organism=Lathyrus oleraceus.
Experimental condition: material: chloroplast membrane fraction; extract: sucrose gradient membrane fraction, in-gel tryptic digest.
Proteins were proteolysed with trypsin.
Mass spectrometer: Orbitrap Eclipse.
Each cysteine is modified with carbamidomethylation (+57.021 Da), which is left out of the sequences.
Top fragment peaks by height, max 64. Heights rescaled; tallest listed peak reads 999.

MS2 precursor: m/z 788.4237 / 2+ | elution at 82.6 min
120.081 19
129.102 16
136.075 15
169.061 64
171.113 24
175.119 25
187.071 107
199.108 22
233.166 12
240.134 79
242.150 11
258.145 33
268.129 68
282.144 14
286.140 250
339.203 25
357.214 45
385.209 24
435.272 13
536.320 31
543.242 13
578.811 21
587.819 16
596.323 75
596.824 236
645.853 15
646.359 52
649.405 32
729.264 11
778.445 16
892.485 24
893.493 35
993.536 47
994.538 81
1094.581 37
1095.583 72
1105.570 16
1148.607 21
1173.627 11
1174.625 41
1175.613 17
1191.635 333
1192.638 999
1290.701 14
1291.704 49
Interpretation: EGVVPTTNEITFLR (confidence 99%)
Modifications: none | Elemental formula: C70H114N18O23 | Precursor error: +1.5 ppm | Matched intensity: 42% | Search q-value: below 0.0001 | Source protein: G domain-containing protein (KIW84_061688, A0A9D5A791) | Stretches of unproven order: E1-G2, F12-L13
Ions assigned: 120.081: Imm-F, 169.061: b2-H2O, 171.113: internal PT-CO, 175.119: y1, 187.071: b2, 199.108: internal PT, 258.145: a3, 268.129: b3-H2O, 286.140: b3, 357.214: a4, 385.209: b4, 435.272: y3, 536.320: y4, 543.242: internal PTTNE, 596.323: y10++, 645.853: y11++, 649.405: y5, 778.445: y6, 892.485: y7, 993.536: y8, 1094.581: y9, 1173.627: y10-H2O, 1191.635: y10, 1290.701: y11